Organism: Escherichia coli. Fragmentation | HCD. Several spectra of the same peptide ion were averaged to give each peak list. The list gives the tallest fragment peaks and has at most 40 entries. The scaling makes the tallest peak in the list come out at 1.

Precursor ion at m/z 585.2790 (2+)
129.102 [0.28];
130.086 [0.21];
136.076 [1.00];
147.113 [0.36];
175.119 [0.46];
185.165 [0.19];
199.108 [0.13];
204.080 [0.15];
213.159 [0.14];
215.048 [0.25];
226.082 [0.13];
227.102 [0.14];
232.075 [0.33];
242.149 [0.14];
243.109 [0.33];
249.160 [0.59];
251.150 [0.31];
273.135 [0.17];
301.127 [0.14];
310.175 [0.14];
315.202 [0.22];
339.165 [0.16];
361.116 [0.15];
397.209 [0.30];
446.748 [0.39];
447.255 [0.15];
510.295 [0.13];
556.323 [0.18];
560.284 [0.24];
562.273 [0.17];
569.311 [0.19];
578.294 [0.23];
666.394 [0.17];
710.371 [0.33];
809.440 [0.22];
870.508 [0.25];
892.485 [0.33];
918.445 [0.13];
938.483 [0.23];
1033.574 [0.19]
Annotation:
y1 +K: 147.113
y2 +Y: 310.175
y3 +S: 397.209
y4 +I: 510.295
y6 +AE: 710.371
y7 +V: 809.440
y8 +E: 938.483
b2 +AC[Carbamidomethyl]: 232.075
b3 +E: 361.116
y1-H2O: 129.102
y1-NH3: 130.086
a2: 204.080
Y immonium: 136.076
Top hit: AC[Carbamidomethyl]EVAEISYK (secure, 99%)
Calculated mass: 1168.5434 Da; Matched intensity: 38%; Protein's organism: Escherichia coli; Order taken from the database: A1-C2, A5-E6